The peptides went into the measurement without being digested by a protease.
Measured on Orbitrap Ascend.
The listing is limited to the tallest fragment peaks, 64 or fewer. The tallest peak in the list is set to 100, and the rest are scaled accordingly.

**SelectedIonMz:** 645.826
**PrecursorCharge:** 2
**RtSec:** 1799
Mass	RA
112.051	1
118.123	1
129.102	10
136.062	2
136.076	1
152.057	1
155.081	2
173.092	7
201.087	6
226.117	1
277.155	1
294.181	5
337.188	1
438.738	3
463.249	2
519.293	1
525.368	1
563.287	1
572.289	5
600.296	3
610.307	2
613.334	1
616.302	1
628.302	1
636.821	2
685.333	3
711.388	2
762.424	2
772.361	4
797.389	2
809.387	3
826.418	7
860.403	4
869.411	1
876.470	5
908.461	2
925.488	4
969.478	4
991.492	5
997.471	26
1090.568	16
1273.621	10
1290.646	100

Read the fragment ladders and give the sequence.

The precursor at m/z 645.826 with charge 2+ has a neutral mass of 1289.637 Da.

In the y series, reading runs from the C-terminus and begins at water plus a proton (19.018):
y2 294.181: +275.163 = a gap that could be F + K
y4 519.293: +225.112 = a gap that could be P + Q
y6 762.424: +243.131 = a gap that could be D + K, or R + S
y7 876.470: +114.046 = N
y8 991.492: +115.022 = D
y9 1090.568: +99.076 = V
Going from the last y ion to the whole peptide (MH+): 200.08 = a gap that could be A + E, or C + P

b ladder as read from the N-terminus, with a proton (1.007) as the base:
b2 201.087: +200.080 = a gap that could be A + E, or C + P
b? 685.333: +484.246 = a stretch that the mass alone does not identify
b? 772.361: +87.028 = S
b? 869.411: +97.050 = P
b? 997.471: +128.060 = Q
Gap between the last b ion and the whole peptide (MH+, less water): 275.16 = a gap that could be F + K

b 685.333 plus y 762.424 differs from the neutral mass plus two protons by 156.10 = R

What the steps support is (200.080 Da)VDNRSPQ(275.163 Da); they leave the rest open.

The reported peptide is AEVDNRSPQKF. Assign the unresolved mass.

The gap of 200.080 is AE, calculated 200.080.
The gap of 275.163 is KF, calculated 275.163.
Total: 1289.636 Da calculated, 1289.637 Da from the precursor.

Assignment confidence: firm
Matched peaks: 173.092 = a2+ | 201.087 = b2+ | 277.155 = y2-NH3+ | 294.181 = y2+ | 438.738 = y7++ | 519.293 = y4+ | 563.287 = b10++ | 610.307 = y10++ | 636.821 = prec-H2O++ | 685.333 = b6+ | 762.424 = y6+ | 772.361 = b7+ | 869.411 = b8+ | 876.470 = y7+ | 969.478 = a9+ | 991.492 = y8+ | 997.471 = b9+ | 1090.568 = y9+ | 1290.646 = prec+